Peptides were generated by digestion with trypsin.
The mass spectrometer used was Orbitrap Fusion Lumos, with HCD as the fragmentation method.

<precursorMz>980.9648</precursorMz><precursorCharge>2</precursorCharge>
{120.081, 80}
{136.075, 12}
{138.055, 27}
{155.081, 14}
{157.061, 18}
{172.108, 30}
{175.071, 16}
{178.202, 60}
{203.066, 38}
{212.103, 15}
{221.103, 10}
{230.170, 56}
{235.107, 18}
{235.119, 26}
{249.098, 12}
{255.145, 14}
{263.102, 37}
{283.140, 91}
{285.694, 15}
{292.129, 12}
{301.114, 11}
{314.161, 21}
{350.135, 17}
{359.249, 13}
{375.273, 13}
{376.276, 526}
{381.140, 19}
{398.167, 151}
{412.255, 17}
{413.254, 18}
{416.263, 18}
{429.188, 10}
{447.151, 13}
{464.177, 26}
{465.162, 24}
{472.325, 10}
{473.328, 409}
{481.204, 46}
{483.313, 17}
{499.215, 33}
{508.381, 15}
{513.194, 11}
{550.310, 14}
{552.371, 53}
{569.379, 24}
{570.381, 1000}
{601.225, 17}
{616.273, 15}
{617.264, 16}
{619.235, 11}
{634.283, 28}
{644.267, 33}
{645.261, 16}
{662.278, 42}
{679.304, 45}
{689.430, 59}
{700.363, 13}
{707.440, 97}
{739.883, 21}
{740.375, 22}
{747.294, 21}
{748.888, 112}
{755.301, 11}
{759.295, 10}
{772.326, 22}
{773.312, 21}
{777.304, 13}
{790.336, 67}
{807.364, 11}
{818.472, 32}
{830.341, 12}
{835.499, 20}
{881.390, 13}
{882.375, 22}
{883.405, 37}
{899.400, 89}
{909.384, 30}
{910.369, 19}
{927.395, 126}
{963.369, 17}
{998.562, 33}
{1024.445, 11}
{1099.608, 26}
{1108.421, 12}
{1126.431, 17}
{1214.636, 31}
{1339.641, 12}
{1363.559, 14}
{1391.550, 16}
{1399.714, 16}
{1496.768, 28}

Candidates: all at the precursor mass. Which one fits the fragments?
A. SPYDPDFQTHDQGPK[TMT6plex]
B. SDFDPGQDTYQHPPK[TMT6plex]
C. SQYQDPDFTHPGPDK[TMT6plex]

Candidate B, SDFDPGQDTYQHPPK[TMT6plex].

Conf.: almost certain
Ions assigned: {"376.276": "y1", "473.328": "y2", "570.381": "y3", "707.440": "y4", "835.499": "y5", "998.562": "y6", "1099.608": "y7", "550.310": "y7²⁺", "1214.636": "y8", "1399.714": "y10", "700.363": "y10²⁺", "1496.768": "y11", "748.888": "y11²⁺", "203.066": "b2", "350.135": "b3", "465.162": "b4", "619.235": "b6", "747.294": "b7", "963.369": "b9", "1126.431": "b10", "1391.550": "b12", "359.249": "y1-NH3", "552.371": "y3-H2O", "689.430": "y4-H2O", "818.472": "y5-NH3", "739.883": "y11-H2O²⁺", "740.375": "y11-NH3²⁺", "447.151": "b4-H2O", "601.225": "b6-H2O", "1108.421": "b10-H2O", "175.071": "a2", "1363.559": "a12", "155.081": "internal PG", "235.107": "internal DF-CO", "235.119": "internal HP", "263.102": "internal DF", "283.140": "internal PGQ", "292.129": "internal YQ", "301.114": "internal GQD", "398.167": "internal DPGQ", "429.188": "internal YQH", "499.215": "internal PGQDT", "662.278": "internal PGQDTY", "120.081": "imm. F", "136.075": "imm. Y", "230.170": "whole tag"}